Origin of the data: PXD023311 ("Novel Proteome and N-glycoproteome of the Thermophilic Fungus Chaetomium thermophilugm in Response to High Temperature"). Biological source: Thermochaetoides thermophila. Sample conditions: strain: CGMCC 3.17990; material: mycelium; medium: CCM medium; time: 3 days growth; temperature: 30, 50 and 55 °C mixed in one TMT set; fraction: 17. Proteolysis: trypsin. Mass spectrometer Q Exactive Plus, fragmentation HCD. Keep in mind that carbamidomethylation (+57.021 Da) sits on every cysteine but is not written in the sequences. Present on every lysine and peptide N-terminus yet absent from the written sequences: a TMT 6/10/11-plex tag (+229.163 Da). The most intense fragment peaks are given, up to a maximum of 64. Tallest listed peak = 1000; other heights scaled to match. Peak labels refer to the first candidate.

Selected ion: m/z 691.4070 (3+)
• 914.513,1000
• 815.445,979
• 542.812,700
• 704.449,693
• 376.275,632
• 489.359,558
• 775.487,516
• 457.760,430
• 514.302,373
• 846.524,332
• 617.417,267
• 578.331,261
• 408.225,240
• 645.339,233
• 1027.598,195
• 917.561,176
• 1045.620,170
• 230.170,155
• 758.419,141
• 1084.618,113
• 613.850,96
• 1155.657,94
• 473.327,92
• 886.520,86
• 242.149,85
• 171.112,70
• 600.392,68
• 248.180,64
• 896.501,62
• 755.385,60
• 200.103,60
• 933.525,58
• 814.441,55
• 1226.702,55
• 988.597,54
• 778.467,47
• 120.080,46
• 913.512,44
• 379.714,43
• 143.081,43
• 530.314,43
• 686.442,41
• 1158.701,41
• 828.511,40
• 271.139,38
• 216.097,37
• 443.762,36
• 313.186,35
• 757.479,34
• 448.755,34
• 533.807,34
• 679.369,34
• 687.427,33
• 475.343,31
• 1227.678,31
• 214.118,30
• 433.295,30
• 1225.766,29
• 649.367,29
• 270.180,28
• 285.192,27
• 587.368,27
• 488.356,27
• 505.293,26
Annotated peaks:
376.28,y_1
489.36,y_2
617.42,y_3
704.45,y_4
775.49,y_5
846.52,y_6
917.56,y_7
988.60,y_8
1045.62,y_9
1158.70,y_10
530.31,b_3
645.34,b_4
758.42,b_5
815.45,b_6
914.51,b_7
1027.60,b_8
1084.62,b_9
1155.66,b_10
1226.70,b_11
600.39,y_3-NH3
686.44,y_4-H2O
687.43,y_4-NH3
757.48,y_5-H2O
828.51,y_6-H2O
896.50,b_7-H2O
886.52,a_7
143.08,internal-AA
171.11,internal-LG
200.10,internal-GAA
214.12,internal-NV
216.10,internal-SQ
242.15,internal-QL
270.18,internal-LGV
271.14,internal-GAAA
313.19,internal-LGAA
230.17,tag ion
Best match: SNVDLGVLGAAAASQLK, probability 0.99
Modified residues: only the fixed ones
Monoisotopic mass: 2071.2043 Da
Mass error: -2.5 ppm
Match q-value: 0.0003
Protein match: Signal recognition particle subunit SRP72 (CTHT_0028810, G0S7U1)
Organism: Chaetomium thermophilum
Order not shown by the fragments: S1-V3